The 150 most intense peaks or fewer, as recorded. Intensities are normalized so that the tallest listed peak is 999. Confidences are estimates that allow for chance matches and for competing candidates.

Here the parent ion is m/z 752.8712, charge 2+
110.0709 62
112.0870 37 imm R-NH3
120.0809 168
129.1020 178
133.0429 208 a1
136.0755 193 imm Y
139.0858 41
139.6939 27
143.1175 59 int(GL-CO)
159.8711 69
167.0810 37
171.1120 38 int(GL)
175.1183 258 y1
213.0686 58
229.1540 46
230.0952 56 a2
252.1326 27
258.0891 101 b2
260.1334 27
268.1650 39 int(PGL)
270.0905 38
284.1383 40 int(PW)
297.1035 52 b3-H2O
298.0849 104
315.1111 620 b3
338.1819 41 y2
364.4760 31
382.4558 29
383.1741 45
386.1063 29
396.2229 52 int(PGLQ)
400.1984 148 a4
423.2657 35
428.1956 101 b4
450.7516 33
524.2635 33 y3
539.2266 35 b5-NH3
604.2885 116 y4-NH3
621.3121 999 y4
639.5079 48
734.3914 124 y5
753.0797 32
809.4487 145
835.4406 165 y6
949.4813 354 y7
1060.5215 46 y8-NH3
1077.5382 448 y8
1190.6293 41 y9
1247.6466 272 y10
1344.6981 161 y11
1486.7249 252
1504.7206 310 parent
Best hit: C(cam)PGLQNTIPWYR (0.99)
Elemental formula: C68H101N19O18S
Calculated monoisotopic mass: 1503.7293 Da
Bonds covered: 11 of 11
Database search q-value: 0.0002
Observed mass: 1503.728 Da
Residues the ladder does not order: none

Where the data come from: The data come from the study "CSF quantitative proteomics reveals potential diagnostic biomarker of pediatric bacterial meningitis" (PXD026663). The sample was obtained from Homo sapiens. Recorded for this sample: material: cerebrospinal fluid. The digestion used trypsin. The experiment used Q Exactive as its mass spectrometer. Peaks come from MaxQuant's processed lists, in which most multiply charged fragments are given as 1+.